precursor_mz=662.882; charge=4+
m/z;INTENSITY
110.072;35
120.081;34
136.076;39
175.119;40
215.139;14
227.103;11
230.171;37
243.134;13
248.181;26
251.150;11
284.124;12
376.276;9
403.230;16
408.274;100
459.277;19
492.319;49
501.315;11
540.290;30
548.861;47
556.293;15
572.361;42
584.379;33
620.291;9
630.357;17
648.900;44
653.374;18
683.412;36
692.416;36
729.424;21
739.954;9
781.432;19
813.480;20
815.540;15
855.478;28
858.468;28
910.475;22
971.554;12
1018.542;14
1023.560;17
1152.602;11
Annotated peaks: 175.119 is y1 +R, 403.230 is y3 +LD, 540.290 is y4 +H, 653.374 is y5 +I, 781.432 is y6 +Q, 910.475 is y7 +E, 1023.560 is y8 +L, 1152.602 is y9 +E, 815.540 is b3 +[TMT6plex]-K[TMT6plex]LD, 408.274 is b3++, 492.319 is b5++ +PA, 548.861 is b6++ +I, 584.379 is b7++ +A, 648.900 is b8++ +E, 692.416 is b9++ +S, 813.480 is b11++ +LE, 683.412 is b9-H2O++, 739.954 is b10-H2O++, 215.139 is int(LE-CO), 243.134 is int(LE), 251.150 is int(IH), 284.124 is int(DPA), 110.072 is immonium H, 230.171 is tag ion
Top candidate: [TMT6plex]-K[TMT6plex]LDPAIAESLELEQIHLDR
Reliability: almost certain
Modifications: a TMT 6/10/11-plex tag on the N-terminus and a TMT 6/10/11-plex tag on K1
Chemical formula: C112[13C]8H200N28[15N]2O36
Intensity explained: 67%
Backbone bonds with an ion: 14 of 18
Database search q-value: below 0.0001
Measured neutral mass: 2647.499 Da
Residues the ladder does not order: K1-D3, P4-A5, L17-D18
Further peaks fit a co-eluting peptide: [TMT6plex]-GATIPEGYLEVEVVQR [z=3] - 459.277 is b3, 501.315 is y4, 572.361 is b4, 630.357 is y5, 729.424 is y6, 855.478 is b7, 858.468 is y7, 971.554 is y8, 1018.542 is b8

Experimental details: The sample was prepared from Synechococcus elongatus PCC 7942 = FACHB-805. Experimental condition: strain: PCC 7942; method: TMT labelling, nanoLC-MS/MS Q Exactive HF-X, HCD DDA; mixed conditions: uninduced, 2 h induced, 4 h induced degron system (3 replicates each). The peptides come from proteins digested with trypsin.